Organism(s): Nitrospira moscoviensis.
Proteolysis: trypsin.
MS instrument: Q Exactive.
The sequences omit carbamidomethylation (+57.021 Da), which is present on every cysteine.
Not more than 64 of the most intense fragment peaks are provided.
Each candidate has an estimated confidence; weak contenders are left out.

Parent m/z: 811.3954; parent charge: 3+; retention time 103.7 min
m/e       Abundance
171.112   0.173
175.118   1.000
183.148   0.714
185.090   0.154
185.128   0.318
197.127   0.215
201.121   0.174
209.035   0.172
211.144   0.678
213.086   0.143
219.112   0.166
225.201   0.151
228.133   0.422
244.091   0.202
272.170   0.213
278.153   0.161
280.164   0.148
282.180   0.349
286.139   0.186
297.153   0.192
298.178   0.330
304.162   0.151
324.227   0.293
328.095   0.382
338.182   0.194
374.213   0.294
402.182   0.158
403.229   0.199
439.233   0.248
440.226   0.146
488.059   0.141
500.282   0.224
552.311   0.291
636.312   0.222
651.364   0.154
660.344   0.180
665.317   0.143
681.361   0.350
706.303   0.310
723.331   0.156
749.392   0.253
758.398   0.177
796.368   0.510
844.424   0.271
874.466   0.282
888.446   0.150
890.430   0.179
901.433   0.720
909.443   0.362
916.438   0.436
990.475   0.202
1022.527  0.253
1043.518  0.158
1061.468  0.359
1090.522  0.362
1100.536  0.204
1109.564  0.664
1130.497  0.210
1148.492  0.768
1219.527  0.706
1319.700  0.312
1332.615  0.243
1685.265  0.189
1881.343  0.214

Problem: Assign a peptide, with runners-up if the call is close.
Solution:
* VQDSEFPLLALASCGYEITYR [very strong, 99%]

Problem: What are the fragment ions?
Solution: 175.118 = y1 | 338.182 = y2 | 439.233 = y3 | 552.311 = y4 | 681.361 = y5 | 844.424 = y6 | 901.433 = y7 | 1061.468 = y8 | 1148.492 = y9 | 1219.527 = y10 | 1332.615 = y11 | 228.133 = b2 | 706.303 = b6 | 916.438 = b8 | 1130.497 = y9-H2O | 888.446 = a8 | 324.227 = internal PLL
Further peaks fit a co-eluting peptide: DSTPLSLIMFDIDR/2 at m/z 811.91, with 403.229 = y3 | 909.443 = y7 | 1022.527 = y8 | 1109.564 = y9 | 1319.700 = y11